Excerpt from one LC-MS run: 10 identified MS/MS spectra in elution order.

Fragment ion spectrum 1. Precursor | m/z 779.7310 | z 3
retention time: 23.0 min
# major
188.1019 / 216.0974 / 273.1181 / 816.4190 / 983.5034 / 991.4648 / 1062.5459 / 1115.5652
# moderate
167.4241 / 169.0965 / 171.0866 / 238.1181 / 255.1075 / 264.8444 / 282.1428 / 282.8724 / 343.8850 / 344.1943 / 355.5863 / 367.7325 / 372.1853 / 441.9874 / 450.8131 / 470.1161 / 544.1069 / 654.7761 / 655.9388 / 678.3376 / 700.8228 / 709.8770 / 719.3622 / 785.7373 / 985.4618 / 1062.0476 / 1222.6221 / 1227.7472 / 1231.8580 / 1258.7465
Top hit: NTGVSPARPSPGTPTTPSGQSAAAK 90%
Calculated monoisotopic mass: 2336.1721 Da; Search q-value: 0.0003; Species: Sparus aurata; Residues the ladder does not order: N1-T2, S5-T13, P14-T16, S18-K25
Marked peaks:
int(PA)	169.0965
a2	188.1019
b2	216.0974
b3-H2O	255.1075
b3	273.1181
int(PSP)	282.1428
a4	344.1943
b4	372.1853
y8	719.3622
y9	816.4190
y21++	983.5034
y12	1115.5652
b13	1222.6221

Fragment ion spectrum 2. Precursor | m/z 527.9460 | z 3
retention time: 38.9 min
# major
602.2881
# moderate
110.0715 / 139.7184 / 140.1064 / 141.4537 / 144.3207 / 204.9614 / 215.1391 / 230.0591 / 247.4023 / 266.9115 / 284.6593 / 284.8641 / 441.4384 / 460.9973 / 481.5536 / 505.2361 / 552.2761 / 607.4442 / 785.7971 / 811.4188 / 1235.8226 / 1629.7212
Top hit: LTHAEITTLPDNTR 90%
Calculated monoisotopic mass: 1580.8158 Da; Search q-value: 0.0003; Species: Sparus aurata; Residues the ladder does not order: L1-T2, H3-E5, I6-L9, D11-R14
Marked peaks:
H immonium	110.0715
b2	215.1391
y4	505.2361
b5	552.2761
y5	602.2881

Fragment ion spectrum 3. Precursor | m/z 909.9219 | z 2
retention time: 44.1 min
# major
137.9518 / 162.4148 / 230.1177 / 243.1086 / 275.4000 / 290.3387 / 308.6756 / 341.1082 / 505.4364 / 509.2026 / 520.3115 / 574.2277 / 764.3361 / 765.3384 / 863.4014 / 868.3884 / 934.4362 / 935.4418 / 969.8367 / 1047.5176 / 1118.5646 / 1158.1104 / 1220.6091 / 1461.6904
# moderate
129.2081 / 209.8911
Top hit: NNENQTALAVTQAEC[Carbamidomethyl]R 90%
Calculated monoisotopic mass: 1817.8326 Da; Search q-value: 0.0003; Species: Sparus aurata; Residues the ladder does not order: N1-E3, N4-T6, T11-R16
Marked peaks:
b3-NH3	341.1082
y6	764.3361
y7	863.4014
b8-NH3	868.3884
y8	934.4362
y8 iso1	935.4418
y9	1047.5176
y10	1118.5646
y13	1461.6904

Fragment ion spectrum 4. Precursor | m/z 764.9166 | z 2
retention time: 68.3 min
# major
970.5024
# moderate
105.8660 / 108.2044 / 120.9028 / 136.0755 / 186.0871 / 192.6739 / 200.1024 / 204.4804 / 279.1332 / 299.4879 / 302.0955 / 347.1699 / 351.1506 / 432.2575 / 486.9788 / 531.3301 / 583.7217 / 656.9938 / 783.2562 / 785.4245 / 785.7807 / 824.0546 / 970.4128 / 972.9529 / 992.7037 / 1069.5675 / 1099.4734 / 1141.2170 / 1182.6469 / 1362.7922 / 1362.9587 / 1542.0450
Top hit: AQFLVPVTAQGQNR 90%
Calculated monoisotopic mass: 1527.8158 Da; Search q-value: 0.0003; Species: Sparus aurata; Residues the ladder does not order: A1-Q2, P6-R14
Marked peaks:
int(QG)	186.0871
b2	200.1024
b3	347.1699
y9	970.5024
y10	1069.5675
y11	1182.6469

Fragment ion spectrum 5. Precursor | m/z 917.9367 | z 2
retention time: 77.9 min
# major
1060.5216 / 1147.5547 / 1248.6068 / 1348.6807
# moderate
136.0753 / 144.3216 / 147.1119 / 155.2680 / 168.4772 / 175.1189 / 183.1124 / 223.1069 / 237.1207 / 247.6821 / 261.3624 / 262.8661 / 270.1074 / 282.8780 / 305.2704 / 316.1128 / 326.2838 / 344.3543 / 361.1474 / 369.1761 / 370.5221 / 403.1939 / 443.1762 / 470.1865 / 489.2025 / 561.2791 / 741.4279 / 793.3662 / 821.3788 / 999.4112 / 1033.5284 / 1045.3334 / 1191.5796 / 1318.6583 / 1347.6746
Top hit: AEDATVTSPAVTMPTMGR 90%
Calculated monoisotopic mass: 1833.8601 Da; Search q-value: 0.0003; Species: Sparus aurata; Residues the ladder does not order: A1-D3, A4-T5, P9-V11, T12-M13, P14-G17
Marked peaks:
y1	175.1189
b3	316.1128
b5-H2O	470.1865
y5	561.2791
y7	793.3662
y10	1060.5216
y11	1147.5547
y12	1248.6068
y13	1347.6746
y13 iso1	1348.6807

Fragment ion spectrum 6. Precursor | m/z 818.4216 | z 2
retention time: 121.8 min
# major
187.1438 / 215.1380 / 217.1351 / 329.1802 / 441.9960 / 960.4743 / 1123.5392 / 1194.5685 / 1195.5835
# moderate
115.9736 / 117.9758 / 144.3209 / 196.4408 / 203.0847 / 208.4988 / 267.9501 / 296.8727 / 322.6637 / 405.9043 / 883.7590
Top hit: TLNLAYSSIFSTYR 90%
Calculated monoisotopic mass: 1634.8304 Da; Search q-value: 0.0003; Species: Sparus aurata; Residues the ladder does not order: T1-L2, S7-R14
Marked peaks:
a2	187.1438
b2	215.1380
b3	329.1802
y8	960.4743
y9	1123.5392
y10	1194.5685

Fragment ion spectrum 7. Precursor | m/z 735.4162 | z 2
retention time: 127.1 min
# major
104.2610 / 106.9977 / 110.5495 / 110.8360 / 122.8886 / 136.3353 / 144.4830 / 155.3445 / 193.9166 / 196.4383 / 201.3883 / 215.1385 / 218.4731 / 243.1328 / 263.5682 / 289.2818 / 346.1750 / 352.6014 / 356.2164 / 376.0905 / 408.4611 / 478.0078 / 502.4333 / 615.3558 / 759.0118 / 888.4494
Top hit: EILILTYYSLNK 90%
Calculated monoisotopic mass: 1468.8177 Da; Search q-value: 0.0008; Species: Sparus aurata; Residues the ladder does not order: E1-I2, T6-K12
Marked peaks:
a2	215.1385
b2	243.1328
b3	356.2164
y7	888.4494

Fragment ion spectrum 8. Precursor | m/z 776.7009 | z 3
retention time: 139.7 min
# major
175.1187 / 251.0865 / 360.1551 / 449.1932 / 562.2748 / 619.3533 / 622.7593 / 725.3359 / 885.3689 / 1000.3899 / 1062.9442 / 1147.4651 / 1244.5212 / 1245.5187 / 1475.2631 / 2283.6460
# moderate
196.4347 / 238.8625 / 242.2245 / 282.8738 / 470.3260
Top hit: FLQNALGGVPSPFDC[Carbamidomethyl]YLC[Carbamidomethyl]NR 90%
Calculated monoisotopic mass: 2327.0827 Da; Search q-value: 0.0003; Species: Sparus aurata; Residues the ladder does not order: F1-S11, C18-N19
Marked peaks:
y1	175.1187
int(PFD)	360.1551
y3	449.1932
y4	562.2748
y9++	622.7593
y5	725.3359
y6	885.3689
y7	1000.3899
y8	1147.4651
y9	1244.5212

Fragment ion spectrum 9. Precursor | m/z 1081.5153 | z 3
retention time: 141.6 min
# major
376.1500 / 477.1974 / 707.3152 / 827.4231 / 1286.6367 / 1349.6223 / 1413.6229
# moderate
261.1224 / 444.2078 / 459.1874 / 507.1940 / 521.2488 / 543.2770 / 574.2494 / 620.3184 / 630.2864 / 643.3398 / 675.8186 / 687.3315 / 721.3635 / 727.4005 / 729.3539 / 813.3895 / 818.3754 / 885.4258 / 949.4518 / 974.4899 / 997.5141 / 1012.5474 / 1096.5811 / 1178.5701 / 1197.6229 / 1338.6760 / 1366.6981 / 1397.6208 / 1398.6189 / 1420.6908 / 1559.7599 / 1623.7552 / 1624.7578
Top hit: WVDTQVVLAMPYDTPIPGYM[Oxidation]NNTVNTMR 90%
Calculated monoisotopic mass: 3241.5246 Da; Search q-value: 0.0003; Species: Sparus aurata; Residues the ladder does not order: W1-Q5, V7-A9, M10-T14, P15-I16, P17-M20, N25-R28
Marked peaks:
int(PYD)	376.1500
int(VDTQ)	444.2078
int(PYDT)	477.1974
y4	521.2488
int(PYDTP)	574.2494
y5	620.3184
b5	630.2864
int(PYDTPI)	687.3315
y12++	707.3152
y6	721.3635
b6	729.3539
y7-NH3	818.3754
y8	949.4518
b9	1012.5474
y12-CH4SO	1349.6223
y12	1413.6229
y14-CH4SO	1559.7599
y14	1623.7552
y14 iso1	1624.7578

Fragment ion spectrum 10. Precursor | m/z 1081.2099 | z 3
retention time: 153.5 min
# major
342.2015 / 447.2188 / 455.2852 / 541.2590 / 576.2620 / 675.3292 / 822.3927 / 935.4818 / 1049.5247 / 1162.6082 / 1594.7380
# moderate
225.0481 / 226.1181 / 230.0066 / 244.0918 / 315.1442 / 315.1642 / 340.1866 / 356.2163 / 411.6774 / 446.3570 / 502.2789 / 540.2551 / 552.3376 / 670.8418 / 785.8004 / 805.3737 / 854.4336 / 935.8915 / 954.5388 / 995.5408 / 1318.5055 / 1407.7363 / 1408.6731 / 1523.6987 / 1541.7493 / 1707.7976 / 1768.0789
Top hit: VLELPIENSPQWQLADDMLNLFVENEGK 99%
Calculated monoisotopic mass: 3240.6013 Da; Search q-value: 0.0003; Species: Sparus aurata; Residues the ladder does not order: V1-E3, I6-S9, P10-L14, D17-M18, N25-K28
Marked peaks:
int(PQ)	226.1181
int(EN)	244.0918
int(QW)	315.1442
y3-H2O	315.1642
int(ELP)	340.1866
b3	342.2015
int(LEL)	356.2163
y4	447.2188
b4	455.2852
int(PQWQ)	540.2551
int(PIENS)	541.2590
b5	552.3376
y5	576.2620
y6	675.3292
y7-NH3	805.3737
y7	822.3927
y8	935.4818
b9	995.5408
y9	1049.5247
y10	1162.6082
y12	1408.6731
y13	1523.6987
y14	1594.7380

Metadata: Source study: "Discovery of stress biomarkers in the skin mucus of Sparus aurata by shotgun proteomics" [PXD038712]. The sample is from Sparus aurata. Cleaved with trypsin. Instrument of acquisition: Q Exactive.